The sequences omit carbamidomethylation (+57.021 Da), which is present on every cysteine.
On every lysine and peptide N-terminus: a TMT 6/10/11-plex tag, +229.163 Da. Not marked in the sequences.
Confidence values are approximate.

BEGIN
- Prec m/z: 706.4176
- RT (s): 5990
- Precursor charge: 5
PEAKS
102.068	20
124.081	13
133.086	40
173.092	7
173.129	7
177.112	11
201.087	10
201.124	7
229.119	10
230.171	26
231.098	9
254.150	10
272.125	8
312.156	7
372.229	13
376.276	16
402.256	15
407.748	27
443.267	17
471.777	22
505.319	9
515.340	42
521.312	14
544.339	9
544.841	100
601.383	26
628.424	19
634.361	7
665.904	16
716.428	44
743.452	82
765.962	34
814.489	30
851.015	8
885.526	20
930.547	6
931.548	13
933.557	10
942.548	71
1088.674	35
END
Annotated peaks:
- y1 +K, 376.276
- y2 +E, 505.319
- y3 +E, 634.361
- y5 +PK, 1088.674
- y5^2, 544.841
- y6^2 +I, 601.383
- y7^2 +E, 665.904
- y8^2 +T, 716.428
- y9^2 +V, 765.962
- y11^2 +AV, 851.015
- b2 +TA, 402.256
- b3 +L, 515.340
- b4 +L, 628.424
- b5 +D, 743.452
- b6 +A, 814.489
- b7 +A, 885.526
- b8 +G, 942.548
- internal TA, 173.092
- internal SL-CO, 173.129
- internal AE, 201.087
- internal SL, 201.124
- internal LD, 229.119
- internal TE, 231.098
- internal AEA, 272.125
- tag ion, 230.171
Peptide matches: {"TALLDAAGVASLLTTAEAVVTEIPKEEK": "confident, 99%"}
Modified residues: only the fixed ones; Molecular formula: C149[13C]12H274N33[15N]3O50; Mass error: +5.6 ppm; Bond coverage: 16 of 27; Protein: 60 kDa heat shock protein, mitochondrial (Hspd1, P63038); Residues: 527-554; Taxon: Mus musculus; Observed mass: 3527.052 Da; Residues whose order the peaks leave open: T1-A2, V9-E17, A18-V19, P24-K25

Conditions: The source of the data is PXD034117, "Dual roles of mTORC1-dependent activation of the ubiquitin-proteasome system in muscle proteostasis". Organism: Mus musculus. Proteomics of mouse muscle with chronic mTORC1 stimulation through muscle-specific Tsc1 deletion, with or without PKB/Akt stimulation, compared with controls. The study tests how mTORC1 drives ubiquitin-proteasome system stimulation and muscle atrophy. Sample conditions: material: skeletal muscle. Cleavage enzyme: trypsin. These spectra were measured on Q Exactive HF.